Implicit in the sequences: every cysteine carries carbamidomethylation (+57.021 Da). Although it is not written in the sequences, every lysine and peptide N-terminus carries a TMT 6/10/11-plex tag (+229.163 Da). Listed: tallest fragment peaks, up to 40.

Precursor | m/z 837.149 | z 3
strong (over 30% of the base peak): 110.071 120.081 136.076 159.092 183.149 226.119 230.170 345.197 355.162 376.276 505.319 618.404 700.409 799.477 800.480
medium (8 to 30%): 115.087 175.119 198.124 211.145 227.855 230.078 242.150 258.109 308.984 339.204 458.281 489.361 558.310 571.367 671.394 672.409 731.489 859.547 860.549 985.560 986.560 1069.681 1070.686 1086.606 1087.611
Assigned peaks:
159.092,immonium W
183.149,internal PI-CO
198.124,internal PQ-CO
211.145,internal PI
226.119,internal PQ
230.170,cleaved tag
242.150,internal IQ
258.109,internal QE
339.204,internal PIQ
345.197,b1
355.162,internal PQE
376.276,y1
458.281,b2
505.319,y2
571.367,b3
618.404,y3
700.409,b4
731.489,y4
799.477,b5
859.547,y5
860.549,y5 13C
985.560,b6
986.560,b6 13C
1069.681,y7
1086.606,b7
Ranked matches:
1. DLLEVWTPQEPIQLLEK - 0.99
Modifications: only the fixed ones | Monoisotopic mass: 2508.4245 Da | Matched intensity: 69% | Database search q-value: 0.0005 | Protein: Large ribosomal subunit protein mL44 (mRpL44, Q7K141) | Taxon: Drosophila melanogaster | Measured neutral mass: 2508.425 Da | Residues whose order the peaks leave open: P8-E10, P11-I12

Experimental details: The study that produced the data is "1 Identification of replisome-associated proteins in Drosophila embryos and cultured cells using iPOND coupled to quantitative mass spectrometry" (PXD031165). The sample was sourced from Drosophila melanogaster. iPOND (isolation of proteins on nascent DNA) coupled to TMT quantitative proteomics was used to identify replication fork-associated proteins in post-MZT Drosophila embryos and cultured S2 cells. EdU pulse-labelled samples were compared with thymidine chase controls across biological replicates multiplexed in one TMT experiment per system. Sample conditions: extract: iPOND streptavidin pull-down of EdU-labelled nascent chromatin; multiplexed conditions: EdU pulse and thymidine chase replicates. Proteolysis: trypsin. The method of fragmentation was HCD.